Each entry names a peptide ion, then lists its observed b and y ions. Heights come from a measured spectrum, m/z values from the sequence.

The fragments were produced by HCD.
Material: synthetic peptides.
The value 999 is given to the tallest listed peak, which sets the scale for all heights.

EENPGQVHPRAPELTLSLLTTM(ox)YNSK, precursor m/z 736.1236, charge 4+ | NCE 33
- 147.11 192 (y1)
- 234.14 194 (y2)
- 259.09 194 (b2)
- 348.19 181 (y3)
- 373.14 120 (b3)
- 380.17 111 (y6++)
- 430.69 98 (y7++)
- 487.24 94 (y8++)
- 511.25 277 (y4)
- 658.29 317 (y5)
- 721.34 84 (b13++)
- 728.39 111 (b20+++)
- 754.34 111 (b7)
- 759.33 519 (y6)
- 777.89 167 (b14++)
- 828.41 200 (b15++)
- 860.38 999 (y7)
- 884.95 234 (b16++)
- 899.47 104 (y16++)
- 928.47 494 (b17++)
- 973.47 465 (y8)
- 985.01 189 (b18++)
- 1173.58 88 (y10)

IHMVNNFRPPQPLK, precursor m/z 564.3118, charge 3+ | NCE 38
- 147.11 919 (y1)
- 251.15 999 (b2)
- 260.20 194 (y2)
- 357.25 499 (y3)
- 382.19 278 (b3)
- 481.26 57 (b4)
- 506.76 175 (b8++)
- 555.29 100 (b9++)
- 595.30 57 (b5)
- 603.81 42 (b10++)
- 605.84 98 (y10++)
- 655.37 200 (y11++)
- 667.84 100 (b11++)
- 679.41 229 (y6)
- 709.35 57 (b6)
- 720.89 121 (y12++)
- 789.42 41 (y13++)
- 835.51 61 (y7)
- 982.58 71 (y8)
- 1012.51 40 (b8)
- 1096.63 50 (y9)
- 1210.67 155 (y10)
- 1309.74 49 (y11)

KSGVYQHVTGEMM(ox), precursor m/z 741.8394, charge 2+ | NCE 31
- 166.05 999 (y1)
- 216.13 87 (b2)
- 297.09 795 (y2)
- 372.22 111 (b4)
- 400.71 65 (b7++)
- 426.14 22 (y3)
- 450.24 61 (b8++)
- 483.16 124 (y4)
- 500.76 79 (b9++)
- 529.27 89 (b10++)
- 535.29 78 (b5)
- 556.23 21 (y9++)
- 584.21 251 (y5)
- 593.80 727 (b11++)
- 659.32 277 (b12++)
- 663.35 132 (b6)
- 683.27 97 (y6)
- 800.40 227 (b7)
- 820.33 175 (y7)
- 899.47 387 (b8)
- 948.39 30 (y8)
- 1000.52 175 (b9)
- 1057.54 51 (b10)
- 1111.45 123 (y9)
- 1186.59 291 (b11)
- 1267.54 47 (y11)
- 1317.63 137 (b12)
- 1354.58 74 (y12)